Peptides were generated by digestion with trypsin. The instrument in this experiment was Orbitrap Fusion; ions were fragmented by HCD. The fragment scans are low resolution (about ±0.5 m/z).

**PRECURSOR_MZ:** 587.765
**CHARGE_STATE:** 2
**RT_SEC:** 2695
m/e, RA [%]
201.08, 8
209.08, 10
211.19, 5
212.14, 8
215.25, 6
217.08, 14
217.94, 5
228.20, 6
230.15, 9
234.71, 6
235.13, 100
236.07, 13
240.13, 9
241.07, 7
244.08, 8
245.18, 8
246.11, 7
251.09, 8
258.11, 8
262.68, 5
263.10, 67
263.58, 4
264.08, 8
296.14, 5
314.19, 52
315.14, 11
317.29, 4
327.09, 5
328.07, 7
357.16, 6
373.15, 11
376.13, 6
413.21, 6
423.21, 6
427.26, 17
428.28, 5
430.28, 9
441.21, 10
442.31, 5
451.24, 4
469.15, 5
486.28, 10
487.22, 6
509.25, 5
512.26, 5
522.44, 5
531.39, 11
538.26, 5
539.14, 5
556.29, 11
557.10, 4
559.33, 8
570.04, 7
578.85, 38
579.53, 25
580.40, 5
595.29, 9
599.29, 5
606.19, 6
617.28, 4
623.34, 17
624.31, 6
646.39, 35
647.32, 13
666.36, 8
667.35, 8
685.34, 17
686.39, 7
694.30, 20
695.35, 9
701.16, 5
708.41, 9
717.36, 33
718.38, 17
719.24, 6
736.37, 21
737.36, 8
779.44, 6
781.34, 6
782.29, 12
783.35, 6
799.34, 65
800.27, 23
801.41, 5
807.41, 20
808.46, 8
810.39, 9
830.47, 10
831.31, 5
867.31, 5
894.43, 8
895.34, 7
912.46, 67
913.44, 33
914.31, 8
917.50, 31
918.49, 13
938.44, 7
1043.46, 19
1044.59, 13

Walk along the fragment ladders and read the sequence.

Precursor (2+) at m/z 587.765: neutral mass 1173.515 Da.

Reading the y ions from the C-terminus, with water plus a proton (19.018) as the start:
y? 314.19: +295.17 = a stretch that the mass alone does not identify
y? 427.26: +113.07 = L/I
y? 556.29: +129.03 = E
y? 685.34: +129.05 = E
y? 799.34: +114.00 = N
y? 912.46: +113.12 = L/I
y? 1043.46: +131.00 = M
Taking the last y ion from MH+ leaves 131.06 = M

b ions: N-terminus first, starting mass one proton (1.007):
b2 263.10: +262.09 = possibly D + F, or D + M(+15.99), or M + M, or V + Y (order not shown)
b3 376.13: +113.03 = L/I

Reading, N- to C-terminus: MMLNEEL{295.17} (unresolved stretches are given as masses). L is written for L/I.

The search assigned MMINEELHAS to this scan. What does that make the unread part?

295.17: HAS, 295.128 by calculation
The peptide's calculated mass is 1173.516 Da.

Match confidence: 0.99
Marked peaks:
| m/z | ion |
|---|---|
| 235.13 | a2 |
| 263.10 | b2 |
| 296.14 | y3-H2O |
| 314.19 | y3 |
| 376.13 | b3 |
| 427.26 | y4 |
| 428.28 | y4 iso1 |
| 538.26 | y5-H2O |
| 556.29 | y5 |
| 557.10 | y5 iso1 |
| 578.85 | precursor-H2O++ |
| 667.35 | y6-H2O |
| 685.34 | y6 |
| 686.39 | y6 iso1 |
| 781.34 | y7-H2O |
| 799.34 | y7 |
| 800.27 | y7 iso1 |
| 894.43 | y8-H2O |
| 912.46 | y8 |
| 913.44 | y8 iso1 |
| 1043.46 | y9 |
| 1044.59 | y9 iso1 |